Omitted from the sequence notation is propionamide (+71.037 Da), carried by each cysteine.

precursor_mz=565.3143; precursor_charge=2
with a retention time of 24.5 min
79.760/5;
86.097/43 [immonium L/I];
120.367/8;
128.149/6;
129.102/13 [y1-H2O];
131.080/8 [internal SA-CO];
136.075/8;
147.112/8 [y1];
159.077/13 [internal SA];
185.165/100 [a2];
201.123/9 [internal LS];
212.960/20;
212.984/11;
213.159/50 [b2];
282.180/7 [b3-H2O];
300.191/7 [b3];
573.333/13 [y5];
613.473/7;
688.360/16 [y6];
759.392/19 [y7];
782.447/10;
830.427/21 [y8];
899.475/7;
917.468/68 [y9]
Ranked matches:
* VLSAADK[+27.9949]GNVK - 0.90
Share of listed intensity explained: 83%
Bonds covered: 6 of 10
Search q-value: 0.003
Precursor neutral mass: 1128.614 Da
Order not fixed by the main ion series: V1-L2, K7-V10

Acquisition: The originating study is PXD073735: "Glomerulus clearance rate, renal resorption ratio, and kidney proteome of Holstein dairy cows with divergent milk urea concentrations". Organism(s): Bos taurus. Sample details: strain: German Holstein; material: kidney cortex and medulla; medium: total mixed ration, 15% crude protein. The protease here was trypsin. The experiment used Q Exactive HF as its mass spectrometer.